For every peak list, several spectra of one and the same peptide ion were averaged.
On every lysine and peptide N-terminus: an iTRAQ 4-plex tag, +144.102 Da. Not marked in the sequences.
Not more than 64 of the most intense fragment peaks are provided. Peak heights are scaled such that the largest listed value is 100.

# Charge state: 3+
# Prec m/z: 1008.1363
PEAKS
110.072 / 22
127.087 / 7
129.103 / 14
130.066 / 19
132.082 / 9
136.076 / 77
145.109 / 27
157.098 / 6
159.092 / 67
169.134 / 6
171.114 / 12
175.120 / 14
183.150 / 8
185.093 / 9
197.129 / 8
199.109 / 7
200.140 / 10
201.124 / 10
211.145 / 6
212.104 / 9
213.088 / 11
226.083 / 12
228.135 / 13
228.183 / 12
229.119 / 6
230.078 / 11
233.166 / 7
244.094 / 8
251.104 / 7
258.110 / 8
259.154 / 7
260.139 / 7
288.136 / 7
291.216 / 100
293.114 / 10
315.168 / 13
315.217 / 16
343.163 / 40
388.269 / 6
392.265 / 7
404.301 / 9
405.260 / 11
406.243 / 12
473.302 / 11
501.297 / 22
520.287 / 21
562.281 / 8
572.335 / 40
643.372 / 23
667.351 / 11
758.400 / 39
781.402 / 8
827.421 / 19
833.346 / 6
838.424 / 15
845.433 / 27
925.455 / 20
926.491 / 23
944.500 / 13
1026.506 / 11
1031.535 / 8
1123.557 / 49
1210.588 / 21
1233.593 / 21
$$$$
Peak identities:
- y1, 291.216
- y2, 406.243
- y3, 520.287
- y4, 667.351
- y5, 781.402
- y6, 838.424
- y7, 925.455
- y8, 1026.506
- y9, 1123.557
- y9(2+), 562.281
- y10, 1210.588
- b2, 315.217
- b3, 501.297
- b4, 572.335
- b5, 643.372
- b6, 758.400
- b7, 845.433
- b8, 944.500
- b9, 1031.535
- b11, 1233.593
- b7-18, 827.421
- b8-18, 926.491
- a3, 473.302
- int(SP-28), 157.098
- int(PT-28), 171.114
- int(SP), 185.093
- int(PT), 199.109
- int(ND), 230.078
- int(AAD), 258.110
- int(TW-28), 260.139
- int(TW), 288.136
- int(YE), 293.114
- int(PTSG), 343.163
- imm(Y), 136.076
- imm(W), 159.092
- whole tag, 145.109
Possible sequences:
- GLWAADSVSSDYETWSPTSGNFNDK (99%)
Calculated mass: 3021.3872 Da
Cleavages seen: 19 of 24

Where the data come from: Sample species: Plasmodium falciparum. Precursor fragmentation: HCD.